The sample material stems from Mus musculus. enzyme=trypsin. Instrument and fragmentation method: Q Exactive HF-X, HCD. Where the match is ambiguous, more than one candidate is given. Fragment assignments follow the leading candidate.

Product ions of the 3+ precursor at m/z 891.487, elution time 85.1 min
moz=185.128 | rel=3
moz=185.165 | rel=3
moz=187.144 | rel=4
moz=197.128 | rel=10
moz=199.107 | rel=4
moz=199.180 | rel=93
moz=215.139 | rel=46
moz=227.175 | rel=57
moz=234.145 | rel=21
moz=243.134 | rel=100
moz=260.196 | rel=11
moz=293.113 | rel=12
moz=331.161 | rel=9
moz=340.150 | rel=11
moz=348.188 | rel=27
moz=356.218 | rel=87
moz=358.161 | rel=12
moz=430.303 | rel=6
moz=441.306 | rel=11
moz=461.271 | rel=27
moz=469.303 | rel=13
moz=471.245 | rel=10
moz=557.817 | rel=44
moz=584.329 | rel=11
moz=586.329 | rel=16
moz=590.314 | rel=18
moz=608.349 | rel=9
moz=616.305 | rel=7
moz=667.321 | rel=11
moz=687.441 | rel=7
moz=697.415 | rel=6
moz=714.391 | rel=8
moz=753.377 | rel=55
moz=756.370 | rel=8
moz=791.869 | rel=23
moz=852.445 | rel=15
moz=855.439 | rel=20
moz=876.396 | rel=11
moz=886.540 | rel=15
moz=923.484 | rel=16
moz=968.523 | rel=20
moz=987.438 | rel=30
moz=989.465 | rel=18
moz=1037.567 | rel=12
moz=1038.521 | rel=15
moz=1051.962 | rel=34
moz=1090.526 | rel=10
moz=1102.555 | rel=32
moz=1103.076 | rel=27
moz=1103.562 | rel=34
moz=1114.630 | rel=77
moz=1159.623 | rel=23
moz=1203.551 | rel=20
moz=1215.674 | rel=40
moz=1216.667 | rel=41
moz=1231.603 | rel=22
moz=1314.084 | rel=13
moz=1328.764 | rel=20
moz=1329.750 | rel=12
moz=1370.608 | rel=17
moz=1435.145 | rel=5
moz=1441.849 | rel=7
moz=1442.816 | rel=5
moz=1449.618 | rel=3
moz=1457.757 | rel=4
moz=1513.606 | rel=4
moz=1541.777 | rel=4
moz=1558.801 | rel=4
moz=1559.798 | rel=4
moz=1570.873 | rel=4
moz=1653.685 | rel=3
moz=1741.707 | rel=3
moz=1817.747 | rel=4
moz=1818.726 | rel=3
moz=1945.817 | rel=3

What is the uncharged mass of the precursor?
The value is 2671.439 Da, the product of (m/z − 1.00728) and 3.

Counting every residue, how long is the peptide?
Its length is 23 residues.

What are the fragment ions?
260.196 [y2 +IK]; 430.303 [y4 +AV]; 687.441 [y6 +KE]; 886.540 [y8 +AQ]; 1114.630 [y10 +PM]; 557.817 [y10^2]; 1215.674 [y11 +T]; 608.349 [y11^2]; 1328.764 [y12 +L]; 1441.849 [y13 +I]; 243.134 [b2 +LE]; 356.218 [b3 +L]; 469.303 [b4 +I]; 1103.562 [b9]; 1231.603 [b10 +Q]; 616.305 [b10^2]; 1457.757 [b12 +IL]; 1558.801 [b13 +T]; 1541.777 [b13-NH3]; 215.139 [a2]; 441.306 [a4]; 1216.667 [y11 isotope]; 1559.798 [b13 isotope]

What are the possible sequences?
LELIMDEMKQILTPMAQKEAVIK, secure, 99%
Another precursor seems to contribute: LLEIDLKNGYGFVEFEDSRDADDAVYELNSK (4+), giving 227.175 [b2]; 234.145 [y2]; 348.188 [y3]; 461.271 [y4]; 584.329 [b5]; 590.314 [y5]; 697.415 [b6]; 753.377 [y6]; 852.445 [y7]; 923.484 [y8]